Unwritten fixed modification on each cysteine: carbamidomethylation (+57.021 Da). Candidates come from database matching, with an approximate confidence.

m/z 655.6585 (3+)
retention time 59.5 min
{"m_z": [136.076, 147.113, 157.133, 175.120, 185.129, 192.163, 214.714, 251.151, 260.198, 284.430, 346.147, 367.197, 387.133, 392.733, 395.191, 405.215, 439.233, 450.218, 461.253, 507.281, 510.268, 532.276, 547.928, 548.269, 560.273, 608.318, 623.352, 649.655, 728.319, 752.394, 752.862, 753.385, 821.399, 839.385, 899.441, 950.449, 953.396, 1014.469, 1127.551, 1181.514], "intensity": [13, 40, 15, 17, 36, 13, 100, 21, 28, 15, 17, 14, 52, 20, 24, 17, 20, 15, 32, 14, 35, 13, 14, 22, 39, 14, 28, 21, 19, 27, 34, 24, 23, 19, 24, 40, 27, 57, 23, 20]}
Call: [-17.0265]-QIVHFDDDIDHHLHLK
How sure: 0.99
Other possibilities: n/a
Modifications: cyclisation to pyroglutamate on the N-terminus
Molecular formula: C89H129N25O26
Mass error: -0.2 ppm
Cleavages seen: 8 of 15
Protein match: Exodeoxyribonuclease 1 (EXO1, P39875)
Residues: 329-344
Organism: Saccharomyces cerevisiae
Measured neutral mass: 1963.954 Da
Stretches of unproven order: Q1-V3, I9-D10, L13-H14
Peak labels: 147.113 is y(1); 260.198 is y(2); 392.733 is y(6)(2+); 461.253 is b(4); 547.928 is y(13)(3+); 608.318 is b(5); 649.655 is parent-H2O(3+); 728.319 is b(12)(2+); 752.862 is y(12)(2+); 821.399 is y(13)(2+); 953.396 is b(8); 1181.514 is b(10)

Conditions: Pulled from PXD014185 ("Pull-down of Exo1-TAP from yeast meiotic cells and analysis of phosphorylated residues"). The sample originates from Saccharomyces cerevisiae. Study of how the Cdc5 kinase phosphorylates the nuclease Exo1 during meiotic recombination in budding yeast. TAP-tagged Exo1 was pulled down from synchronous ndt80-deleted meiotic cells after induction of CDC5, and the gel band was analysed to map phosphorylated residues. Enzyme: trypsin. The instrument was Q Exactive HF-X, and the fragmentation method was HCD.